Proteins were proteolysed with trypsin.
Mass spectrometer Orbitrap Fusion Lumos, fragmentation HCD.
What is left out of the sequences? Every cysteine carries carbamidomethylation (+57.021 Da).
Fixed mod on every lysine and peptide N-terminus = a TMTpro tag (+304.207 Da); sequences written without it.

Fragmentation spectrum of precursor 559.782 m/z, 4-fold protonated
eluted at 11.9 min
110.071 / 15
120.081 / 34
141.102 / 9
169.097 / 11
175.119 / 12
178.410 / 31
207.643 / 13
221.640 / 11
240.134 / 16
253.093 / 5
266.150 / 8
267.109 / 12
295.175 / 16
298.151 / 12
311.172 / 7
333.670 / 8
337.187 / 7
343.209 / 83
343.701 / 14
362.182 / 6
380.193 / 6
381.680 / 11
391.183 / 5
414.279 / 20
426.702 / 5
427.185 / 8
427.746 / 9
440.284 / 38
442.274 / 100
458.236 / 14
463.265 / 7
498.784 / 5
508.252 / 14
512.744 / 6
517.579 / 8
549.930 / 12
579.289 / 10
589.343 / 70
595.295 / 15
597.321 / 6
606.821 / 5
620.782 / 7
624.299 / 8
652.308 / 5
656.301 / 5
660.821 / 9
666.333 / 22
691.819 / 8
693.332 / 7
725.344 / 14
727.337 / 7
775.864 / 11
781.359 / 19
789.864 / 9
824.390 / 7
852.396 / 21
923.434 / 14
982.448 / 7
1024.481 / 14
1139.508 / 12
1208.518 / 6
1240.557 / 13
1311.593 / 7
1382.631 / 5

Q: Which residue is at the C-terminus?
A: R, that is, arginine.

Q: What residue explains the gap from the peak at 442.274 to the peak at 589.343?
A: Delta = 147.069; match: phenylalanine (F) (residue mass 147.068).

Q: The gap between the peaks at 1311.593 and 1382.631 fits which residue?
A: A difference of 71.038 is observed; it matches alanine (A), residue mass 71.037.

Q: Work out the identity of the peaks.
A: 175.12 (y1 +R) | 343.21 (y3 +PA) | 458.24 (y4 +D) | 595.30 (y5 +H) | 298.15 (y5^2) | 666.33 (y6 +A) | 333.67 (y6^2) | 781.36 (y7 +D) | 391.18 (y7^2) | 852.40 (y8 +A) | 426.70 (y8^2) | 923.43 (y9 +A) | 1024.48 (y10 +T) | 512.74 (y10^2) | 1139.51 (y11 +D) | 1240.56 (y12 +T) | 620.78 (y12^2) | 1311.59 (y13 +A) | 656.30 (y13^2) | 1382.63 (y14 +A) | 691.82 (y14^2) | 727.34 (y15^2 +A) | 775.86 (y16^2 +P) | 517.58 (y16^3) | 824.39 (y17^2 +P) | 549.93 (y17^3) | 442.27 (b1 +H) | 221.64 (b1^2) | 589.34 (b2 +F) | 295.18 (b2^2) | 343.70 (b3^2 +P) | 427.75 (b5^2 +PA) | 463.27 (b6^2 +A) | 498.78 (b7^2 +A) | 606.82 (b9^2 +TD) | 414.28 (a1) | 141.10 (internal-PA-CO) | 169.10 (internal-PA) | 240.13 (internal-PAA) | 253.09 (internal-HD) | 266.15 (internal-PPA) | 311.17 (internal-PAAA) | 337.19 (internal-PPAA) | 110.07 (Imm-H) | 120.08 (Imm-F)

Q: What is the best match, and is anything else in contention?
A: HFPPAAATDTAADAHDPAR (prob. 0.99)

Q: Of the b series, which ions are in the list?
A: b1, b2, b3, b5, b6, b7 and b9.

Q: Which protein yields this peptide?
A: Alpha-2-macroglobulin (A2M, Q7SIH1, Bos taurus), residues 941 to 959.

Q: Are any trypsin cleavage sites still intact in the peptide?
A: Count: 0.